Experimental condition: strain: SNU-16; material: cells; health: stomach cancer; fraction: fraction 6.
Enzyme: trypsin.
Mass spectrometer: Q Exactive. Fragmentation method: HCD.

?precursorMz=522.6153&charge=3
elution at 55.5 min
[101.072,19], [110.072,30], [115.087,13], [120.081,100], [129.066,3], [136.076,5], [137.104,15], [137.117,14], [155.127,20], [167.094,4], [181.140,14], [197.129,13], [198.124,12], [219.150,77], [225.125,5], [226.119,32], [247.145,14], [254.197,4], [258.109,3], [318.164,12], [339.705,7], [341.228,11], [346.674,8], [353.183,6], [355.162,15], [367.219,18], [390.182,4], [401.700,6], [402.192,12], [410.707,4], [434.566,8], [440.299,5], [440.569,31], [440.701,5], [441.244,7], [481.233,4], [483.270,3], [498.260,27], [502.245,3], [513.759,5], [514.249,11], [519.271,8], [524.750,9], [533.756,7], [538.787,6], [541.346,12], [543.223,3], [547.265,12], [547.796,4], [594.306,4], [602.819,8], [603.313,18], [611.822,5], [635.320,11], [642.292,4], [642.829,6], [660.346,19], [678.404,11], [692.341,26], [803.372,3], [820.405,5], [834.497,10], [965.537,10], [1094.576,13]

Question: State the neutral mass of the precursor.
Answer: Neutral mass: 1564.824 Da; formula: (m/z − 1.00728) × 3.

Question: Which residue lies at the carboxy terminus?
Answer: K, that is, lysine.

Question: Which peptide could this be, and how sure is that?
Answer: {"FVPQEMGVHTVSVK[Label:13C(6)15N(2)]": "99%"}

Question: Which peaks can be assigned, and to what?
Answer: {"155.127": "y1+", "254.197": "y2+", "341.228": "y3+", "440.299": "y4+", "541.346": "y5+", "678.404": "y6+", "339.705": "y6++", "834.497": "y8+", "965.537": "y9+", "483.270": "y9++", "1094.576": "y10+", "547.796": "y10++", "611.822": "y11++", "660.346": "y12++", "440.569": "y12+++", "247.145": "b2+", "137.117": "y1-H2O+", "538.787": "y10-H2O++", "602.819": "y11-H2O++", "603.313": "y11-NH3++", "219.150": "a2+", "197.129": "int VP", "198.124": "int PQ-CO", "226.119": "int PQ", "258.109": "int QE", "355.162": "int PQE", "543.223": "int PQEMG", "642.292": "int PQEMGV", "101.072": "imm Q", "110.072": "imm H", "120.081": "imm F"}